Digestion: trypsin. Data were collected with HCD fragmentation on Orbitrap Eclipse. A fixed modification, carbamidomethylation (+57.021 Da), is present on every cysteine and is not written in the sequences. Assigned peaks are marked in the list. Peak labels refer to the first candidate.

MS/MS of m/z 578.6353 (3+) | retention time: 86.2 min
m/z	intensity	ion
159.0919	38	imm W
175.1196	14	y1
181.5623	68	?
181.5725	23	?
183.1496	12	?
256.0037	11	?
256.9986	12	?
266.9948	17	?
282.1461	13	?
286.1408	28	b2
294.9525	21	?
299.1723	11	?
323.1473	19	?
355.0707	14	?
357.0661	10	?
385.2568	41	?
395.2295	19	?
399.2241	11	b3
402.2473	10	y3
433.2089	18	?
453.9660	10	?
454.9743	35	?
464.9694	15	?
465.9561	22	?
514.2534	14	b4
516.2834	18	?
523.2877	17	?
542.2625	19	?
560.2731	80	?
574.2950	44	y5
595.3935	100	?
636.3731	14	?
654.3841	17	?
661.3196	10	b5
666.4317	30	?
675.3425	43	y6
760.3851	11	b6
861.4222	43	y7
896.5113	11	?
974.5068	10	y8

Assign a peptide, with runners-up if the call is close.
DK(ac)IDFVIWTGDNIR (confidence 98%)